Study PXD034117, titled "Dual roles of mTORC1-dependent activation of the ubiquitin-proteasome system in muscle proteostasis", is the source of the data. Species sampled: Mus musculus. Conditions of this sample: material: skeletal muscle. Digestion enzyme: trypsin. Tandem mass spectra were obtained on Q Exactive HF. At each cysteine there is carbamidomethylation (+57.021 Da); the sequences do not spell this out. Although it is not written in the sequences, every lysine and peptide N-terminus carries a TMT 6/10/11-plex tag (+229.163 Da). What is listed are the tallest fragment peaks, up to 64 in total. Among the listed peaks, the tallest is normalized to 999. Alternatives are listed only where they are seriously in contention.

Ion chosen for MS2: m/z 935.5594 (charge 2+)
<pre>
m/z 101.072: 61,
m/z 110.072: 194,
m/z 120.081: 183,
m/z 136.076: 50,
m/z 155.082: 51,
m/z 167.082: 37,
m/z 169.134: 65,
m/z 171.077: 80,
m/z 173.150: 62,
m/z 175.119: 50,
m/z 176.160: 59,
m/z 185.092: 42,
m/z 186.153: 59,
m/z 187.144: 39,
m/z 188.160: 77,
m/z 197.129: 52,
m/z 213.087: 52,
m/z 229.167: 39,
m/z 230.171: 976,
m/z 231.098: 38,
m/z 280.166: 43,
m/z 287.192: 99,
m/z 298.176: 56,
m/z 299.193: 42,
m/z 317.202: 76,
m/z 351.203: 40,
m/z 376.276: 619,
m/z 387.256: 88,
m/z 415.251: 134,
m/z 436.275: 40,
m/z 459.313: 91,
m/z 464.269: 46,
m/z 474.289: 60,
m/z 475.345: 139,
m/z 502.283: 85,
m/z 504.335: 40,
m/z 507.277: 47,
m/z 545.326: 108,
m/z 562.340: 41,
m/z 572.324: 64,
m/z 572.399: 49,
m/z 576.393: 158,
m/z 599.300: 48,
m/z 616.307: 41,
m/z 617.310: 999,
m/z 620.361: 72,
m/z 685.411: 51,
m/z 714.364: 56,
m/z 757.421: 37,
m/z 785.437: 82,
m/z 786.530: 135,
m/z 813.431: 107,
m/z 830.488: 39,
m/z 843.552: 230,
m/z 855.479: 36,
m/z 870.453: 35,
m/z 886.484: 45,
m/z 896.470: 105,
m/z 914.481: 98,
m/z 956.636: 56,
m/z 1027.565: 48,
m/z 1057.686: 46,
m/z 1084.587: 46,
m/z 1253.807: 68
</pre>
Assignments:
101.07 → imm(Q)
155.08 → internal-GP
169.13 → internal-PV-CO
185.09 → internal-DP-CO
197.13 → internal-PV
213.09 → internal-DP
230.17 → tag ion
280.17 → internal-PVT-H2O
287.19 → b(1)
298.18 → internal-PVT
376.28 → y(1)
387.26 → a(2)
415.25 → b(2)
474.29 → a(3)
475.35 → y(2)
502.28 → b(3)
576.39 → y(3)
599.30 → b(4)-H2O
617.31 → b(4)
714.36 → b(5)
785.44 → a(6)
786.53 → y(5)
813.43 → b(6)
843.55 → y(6)
886.48 → a(7)
896.47 → b(7)-H2O
914.48 → b(7)
956.64 → y(7)
1027.57 → b(8)
1057.69 → y(8)
1084.59 → b(9)
1253.81 → y(10)
Leading candidate: GQSDPVTIGPLTVK
Match confidence: 0.99
Elemental formula: C78[13C]8H146N18[15N]2O25 | Matched intensity: 72% | Bonds covered: 12 of 13 | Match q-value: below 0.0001 | Protein match: Titin (Ttn, A2ASS6) | Taxon: Mus musculus | Residues the ladder does not order: P10-L11